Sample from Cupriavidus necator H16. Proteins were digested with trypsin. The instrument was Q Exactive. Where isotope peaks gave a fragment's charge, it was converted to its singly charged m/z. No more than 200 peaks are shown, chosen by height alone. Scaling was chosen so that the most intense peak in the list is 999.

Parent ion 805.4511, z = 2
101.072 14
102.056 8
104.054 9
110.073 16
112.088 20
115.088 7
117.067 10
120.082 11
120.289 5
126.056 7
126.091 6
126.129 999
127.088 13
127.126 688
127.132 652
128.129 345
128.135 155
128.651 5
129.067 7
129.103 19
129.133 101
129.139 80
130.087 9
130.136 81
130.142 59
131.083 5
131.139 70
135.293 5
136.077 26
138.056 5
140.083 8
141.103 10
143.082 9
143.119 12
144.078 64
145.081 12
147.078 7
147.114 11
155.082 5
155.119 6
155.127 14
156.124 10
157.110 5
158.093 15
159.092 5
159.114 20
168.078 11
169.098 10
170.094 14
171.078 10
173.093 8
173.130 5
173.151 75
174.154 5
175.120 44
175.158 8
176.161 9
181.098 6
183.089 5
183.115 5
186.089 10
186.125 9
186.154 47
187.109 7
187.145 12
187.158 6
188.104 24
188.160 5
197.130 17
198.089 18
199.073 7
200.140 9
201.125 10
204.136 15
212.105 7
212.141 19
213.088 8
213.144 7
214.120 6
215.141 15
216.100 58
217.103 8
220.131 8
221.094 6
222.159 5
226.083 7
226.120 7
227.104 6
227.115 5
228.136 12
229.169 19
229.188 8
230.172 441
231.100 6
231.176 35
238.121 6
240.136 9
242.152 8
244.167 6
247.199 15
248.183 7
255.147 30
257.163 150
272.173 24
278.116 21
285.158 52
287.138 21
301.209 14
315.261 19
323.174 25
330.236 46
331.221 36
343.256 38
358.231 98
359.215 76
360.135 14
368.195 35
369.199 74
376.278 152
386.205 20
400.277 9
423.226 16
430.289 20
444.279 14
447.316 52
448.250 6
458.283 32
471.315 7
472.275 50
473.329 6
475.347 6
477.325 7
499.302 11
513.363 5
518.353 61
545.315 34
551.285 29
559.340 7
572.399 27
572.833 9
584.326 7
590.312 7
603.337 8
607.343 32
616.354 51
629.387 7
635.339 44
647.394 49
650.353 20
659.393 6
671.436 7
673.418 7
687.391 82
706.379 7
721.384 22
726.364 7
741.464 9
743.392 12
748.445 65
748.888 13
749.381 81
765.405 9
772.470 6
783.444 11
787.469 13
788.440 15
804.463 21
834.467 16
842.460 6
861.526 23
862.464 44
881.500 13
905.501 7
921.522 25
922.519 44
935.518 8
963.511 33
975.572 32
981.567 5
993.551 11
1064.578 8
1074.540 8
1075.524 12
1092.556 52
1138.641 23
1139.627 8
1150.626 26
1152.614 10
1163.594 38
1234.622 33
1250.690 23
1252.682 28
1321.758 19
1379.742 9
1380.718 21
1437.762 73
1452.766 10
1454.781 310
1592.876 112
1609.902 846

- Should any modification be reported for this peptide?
  Yes: a TMT 6/10/11-plex tag on the N-terminus and a TMT 6/10/11-plex tag on K10.

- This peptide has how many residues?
  Number of residues: 10.

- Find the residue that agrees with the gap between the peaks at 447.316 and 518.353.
  The separation is 71.037, consistent with alanine (A) at residue mass 71.037.

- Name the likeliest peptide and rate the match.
  1. (tmt)-QNYNLTEAAK(tmt), firm

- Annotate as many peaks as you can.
    101.072 imm(Q)
  102.056 imm(E)
  126.129 reporter
  127.126 reporter
  127.132 reporter
  128.129 reporter
  128.135 reporter
  129.133 reporter
  129.139 reporter
  130.136 reporter
  130.142 reporter
  131.139 reporter
  136.077 imm(Y)
  230.172 intact tag
  231.176 intact tag M+1
  330.236 a1
  358.231 b1
  376.278 y1
  430.289 y2-NH3
  444.279 a2
  447.316 y2
  472.275 b2
  518.353 y3
  607.343 a3
  629.387 y4-H2O
  635.339 b3
  647.394 y4
  721.384 a4
  748.445 y5
  749.381 b4
  834.467 a5
  861.526 y6
  862.464 b5
  935.518 a6
  963.511 b6
  975.572 y7
  1074.540 b7-H2O
  1075.524 b7-NH3
  1092.556 b7
  1138.641 y8
  1163.594 b8
  1234.622 b9
  1252.682 y9
  1609.902 prec